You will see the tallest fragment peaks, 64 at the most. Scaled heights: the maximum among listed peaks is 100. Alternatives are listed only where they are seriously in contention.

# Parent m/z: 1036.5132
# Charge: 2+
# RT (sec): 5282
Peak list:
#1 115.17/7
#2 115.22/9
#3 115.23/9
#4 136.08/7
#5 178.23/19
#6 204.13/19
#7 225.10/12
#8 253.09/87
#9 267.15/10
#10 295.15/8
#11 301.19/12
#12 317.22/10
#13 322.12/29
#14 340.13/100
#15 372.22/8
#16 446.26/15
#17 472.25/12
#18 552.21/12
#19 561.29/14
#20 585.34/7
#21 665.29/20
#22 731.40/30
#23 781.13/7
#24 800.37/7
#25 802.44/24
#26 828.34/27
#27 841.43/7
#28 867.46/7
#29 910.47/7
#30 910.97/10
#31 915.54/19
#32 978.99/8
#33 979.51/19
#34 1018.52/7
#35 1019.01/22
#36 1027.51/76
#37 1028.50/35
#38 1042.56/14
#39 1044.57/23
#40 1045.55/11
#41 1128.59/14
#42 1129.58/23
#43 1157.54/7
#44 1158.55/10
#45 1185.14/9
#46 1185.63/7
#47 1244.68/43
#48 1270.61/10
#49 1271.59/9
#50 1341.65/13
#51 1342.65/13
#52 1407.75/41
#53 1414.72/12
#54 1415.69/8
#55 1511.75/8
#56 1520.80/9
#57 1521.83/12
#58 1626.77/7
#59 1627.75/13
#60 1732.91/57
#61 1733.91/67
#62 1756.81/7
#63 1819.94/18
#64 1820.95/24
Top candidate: DHSPDLYSLELAGLDELGK, favoured; alternatively DHSPDLYSLELAGLDEIGK, outside chance
Leucine and isoleucine cannot be told apart here.
Observed mass: 2071.012 Da
Fragment matches, assuming the first:
immonium Y: 136.08
y2: 204.13
a2: 225.10
b2: 253.09
y3: 317.22
b3-H2O: 322.12
b3: 340.13
y4: 446.26
b5: 552.21
y5: 561.29
b6: 665.29
y7: 731.40
a7: 800.37
y8: 802.44
b7: 828.34
y17++: 910.47
y17++ M+1: 910.97
y18++: 978.99
precursor-H2O++: 1027.51
y10: 1044.57
y12: 1244.68
b11: 1270.61
b12: 1341.65
b12 M+1: 1342.65
y13: 1407.75
b14: 1511.75
y14: 1520.80
b15: 1626.77
y16: 1732.91
y16 M+1: 1733.91
y17: 1819.94
y17 M+1: 1820.95

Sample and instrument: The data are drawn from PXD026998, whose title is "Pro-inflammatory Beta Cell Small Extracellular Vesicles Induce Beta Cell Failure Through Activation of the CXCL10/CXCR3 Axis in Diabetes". The sample was obtained from Mus musculus. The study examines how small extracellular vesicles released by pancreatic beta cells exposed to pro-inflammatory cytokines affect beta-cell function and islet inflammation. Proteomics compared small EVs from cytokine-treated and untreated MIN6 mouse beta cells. Experimental condition: strain: MIN6; material: small extracellular vesicles from beta cells. The digest was prepared with trypsin. Setup: Orbitrap Fusion Lumos, HCD.